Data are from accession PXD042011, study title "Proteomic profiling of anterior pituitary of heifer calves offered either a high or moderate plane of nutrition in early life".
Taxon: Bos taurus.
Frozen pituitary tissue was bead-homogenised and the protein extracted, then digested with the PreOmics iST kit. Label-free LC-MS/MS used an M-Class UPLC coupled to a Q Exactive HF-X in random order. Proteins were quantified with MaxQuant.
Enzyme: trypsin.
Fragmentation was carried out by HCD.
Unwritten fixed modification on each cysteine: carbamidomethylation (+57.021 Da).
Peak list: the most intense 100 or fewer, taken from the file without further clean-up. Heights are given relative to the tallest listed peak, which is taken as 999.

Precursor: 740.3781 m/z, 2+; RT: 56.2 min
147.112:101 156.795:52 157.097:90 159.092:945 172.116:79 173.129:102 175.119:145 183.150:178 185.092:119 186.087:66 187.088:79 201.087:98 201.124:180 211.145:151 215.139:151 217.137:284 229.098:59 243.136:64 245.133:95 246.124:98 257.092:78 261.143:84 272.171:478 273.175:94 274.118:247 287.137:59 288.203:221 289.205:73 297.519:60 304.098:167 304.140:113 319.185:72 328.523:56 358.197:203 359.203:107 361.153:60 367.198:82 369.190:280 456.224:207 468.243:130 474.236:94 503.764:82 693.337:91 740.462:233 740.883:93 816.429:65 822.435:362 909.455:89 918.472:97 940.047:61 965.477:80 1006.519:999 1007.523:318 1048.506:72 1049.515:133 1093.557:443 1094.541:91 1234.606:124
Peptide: LSWSPSPSAVTGYK, probability 0.99
Calculated mass: 1478.7405 Da; Backbone bonds with an ion: 8 of 13; Protein: Collagen alpha-1(XII) chain (COL12A1, F1N401); Precursor neutral mass: 1478.742 Da; Residues whose order the peaks leave open: L1-S2, P7-V10, G12-Y13
Labelled peaks: {"147.11": "y1", "367.20": "y3", "468.24": "y4", "822.44": "y8", "909.46": "y9", "1006.52": "y10", "503.76": "y10²⁺", "1093.56": "y11", "201.12": "b2", "474.24": "b4", "369.19": "b3-H2O", "456.22": "b4-H2O", "173.13": "a2", "157.10": "int SP-CO", "185.09": "int SP", "246.12": "int SW-CO", "274.12": "int SW", "361.15": "int SWS", "159.09": "imm. W", "1007.52": "y10+i"}